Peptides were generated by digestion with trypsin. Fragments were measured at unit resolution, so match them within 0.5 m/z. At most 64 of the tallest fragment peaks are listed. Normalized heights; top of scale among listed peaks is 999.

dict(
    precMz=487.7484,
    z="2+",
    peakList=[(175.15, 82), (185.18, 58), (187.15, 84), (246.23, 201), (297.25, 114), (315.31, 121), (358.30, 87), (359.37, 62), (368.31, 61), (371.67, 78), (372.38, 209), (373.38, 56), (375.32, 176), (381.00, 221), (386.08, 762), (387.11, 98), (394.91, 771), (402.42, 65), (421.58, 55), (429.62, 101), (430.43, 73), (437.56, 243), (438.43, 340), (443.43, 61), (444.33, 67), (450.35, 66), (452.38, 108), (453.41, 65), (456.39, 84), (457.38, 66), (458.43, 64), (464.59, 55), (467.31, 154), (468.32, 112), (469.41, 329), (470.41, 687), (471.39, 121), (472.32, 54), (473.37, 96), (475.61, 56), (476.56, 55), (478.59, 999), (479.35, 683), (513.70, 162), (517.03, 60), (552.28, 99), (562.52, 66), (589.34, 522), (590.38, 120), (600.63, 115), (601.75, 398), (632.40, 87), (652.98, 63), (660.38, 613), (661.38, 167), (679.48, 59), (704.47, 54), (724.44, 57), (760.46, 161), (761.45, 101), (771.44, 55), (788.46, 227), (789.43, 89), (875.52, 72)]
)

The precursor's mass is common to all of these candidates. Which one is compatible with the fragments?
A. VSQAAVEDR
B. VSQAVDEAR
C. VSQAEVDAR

B fits best. Matches (b and y ions) = 11 for A, 13 for B and 11 for C.

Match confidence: 99%
Assigned peaks: 175.15 is y1 | 187.15 is b2 | 246.23 is y2 | 297.25 is b3-18 | 315.31 is b3 | 358.30 is a4 or y3-17 | 368.31 is b4-18 | 375.32 is y3 | 394.91 is y7(2+) | 438.43 is y8(2+) | 467.31 is b5-18 | 478.59 is precursor-18(2+) | 589.34 is y5 | 590.38 is y5+i | 660.38 is y6 | 661.38 is y6+i | 771.44 is y7-17 | 788.46 is y7 | 789.43 is y7+i | 875.52 is y8